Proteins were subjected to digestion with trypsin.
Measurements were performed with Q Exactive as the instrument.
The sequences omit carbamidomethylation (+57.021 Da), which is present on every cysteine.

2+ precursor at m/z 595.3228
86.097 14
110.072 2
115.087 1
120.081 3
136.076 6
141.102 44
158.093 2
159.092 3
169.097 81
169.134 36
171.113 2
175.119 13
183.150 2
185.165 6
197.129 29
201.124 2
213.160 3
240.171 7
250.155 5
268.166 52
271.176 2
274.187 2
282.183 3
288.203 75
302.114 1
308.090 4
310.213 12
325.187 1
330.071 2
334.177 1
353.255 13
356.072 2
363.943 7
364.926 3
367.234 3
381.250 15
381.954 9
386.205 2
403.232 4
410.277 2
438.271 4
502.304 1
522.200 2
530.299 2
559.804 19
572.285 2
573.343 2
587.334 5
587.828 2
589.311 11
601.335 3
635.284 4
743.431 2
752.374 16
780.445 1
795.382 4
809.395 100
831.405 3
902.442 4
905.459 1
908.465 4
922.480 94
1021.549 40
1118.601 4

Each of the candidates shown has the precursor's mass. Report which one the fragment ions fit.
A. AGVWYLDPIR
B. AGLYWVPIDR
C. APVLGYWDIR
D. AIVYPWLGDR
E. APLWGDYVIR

The answer is C, APVLGYWDIR. How many b and y ions does each candidate match? 5 for A, 4 for B, 16 for C, 3 for D and 9 for E.

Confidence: almost certain
Fragment ions:
175.119	y1
288.203	y2
403.232	y3
589.311	y4
752.374	y5
809.395	y6
922.480	y7
1021.549	y8
1118.601	y9
559.804	y9++
169.097	b2
268.166	b3
381.250	b4
438.271	b5
601.335	b6
902.442	b8
158.093	y1-NH3
271.176	y2-NH3
386.205	y3-NH3
572.285	y4-NH3
905.459	y7-NH3
250.155	b3-H2O
141.102	a2
240.171	a3
353.255	a4
410.277	a5
573.343	a6
169.134	internal PV-CO
171.113	internal LG
185.165	internal VL-CO
197.129	internal PV
213.160	internal VL
302.114	internal WD
310.213	internal PVL
334.177	internal LGY
367.234	internal PVLG
522.200	internal GYWD
530.299	internal PVLGY
86.097	imm L/I
136.076	imm Y
159.092	imm W